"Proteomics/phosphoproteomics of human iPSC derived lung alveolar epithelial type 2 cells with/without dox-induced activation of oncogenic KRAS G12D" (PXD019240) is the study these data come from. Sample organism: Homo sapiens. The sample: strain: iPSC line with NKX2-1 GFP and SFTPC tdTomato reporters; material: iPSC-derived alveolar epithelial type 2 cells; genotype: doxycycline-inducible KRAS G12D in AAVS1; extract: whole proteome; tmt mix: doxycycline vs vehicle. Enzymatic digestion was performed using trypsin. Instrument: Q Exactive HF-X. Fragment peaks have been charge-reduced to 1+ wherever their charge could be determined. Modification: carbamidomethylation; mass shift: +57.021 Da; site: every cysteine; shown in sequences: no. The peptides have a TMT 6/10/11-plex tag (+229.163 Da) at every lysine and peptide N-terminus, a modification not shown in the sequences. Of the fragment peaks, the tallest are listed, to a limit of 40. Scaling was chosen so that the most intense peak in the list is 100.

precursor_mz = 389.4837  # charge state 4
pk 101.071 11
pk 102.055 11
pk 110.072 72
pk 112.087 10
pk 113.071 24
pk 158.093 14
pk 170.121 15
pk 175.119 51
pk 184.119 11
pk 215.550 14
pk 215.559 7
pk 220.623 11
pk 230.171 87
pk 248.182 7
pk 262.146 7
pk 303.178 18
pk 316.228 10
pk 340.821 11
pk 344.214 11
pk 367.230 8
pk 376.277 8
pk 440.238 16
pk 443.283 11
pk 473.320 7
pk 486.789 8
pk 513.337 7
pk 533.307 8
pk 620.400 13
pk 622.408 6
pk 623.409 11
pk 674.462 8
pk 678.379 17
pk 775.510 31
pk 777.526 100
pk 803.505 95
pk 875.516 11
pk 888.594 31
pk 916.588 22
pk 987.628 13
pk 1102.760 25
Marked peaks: 175.12 (y1) | 303.18 (y2) | 440.24 (y3) | 220.62 (y3++) | 674.46 (b2) | 803.51 (b3) | 916.59 (b4) | 987.63 (b5) | 158.09 (y1-NH3) | 775.51 (a3) | 888.59 (a4) | 101.07 (imm. Q) | 102.06 (imm. E) | 110.07 (imm. H) | 112.09 (imm. R-NH3) | 230.17 (tag ion)
ID: KSELAQHQR (99%)
Molecular formula: C61[13C]8H117N19[15N]2O19 | Intensity explained: 59% | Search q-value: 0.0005 | Protein match: Zinc finger protein 33A (ZNF33A, Q06730) | Protein's organism: Homo sapiens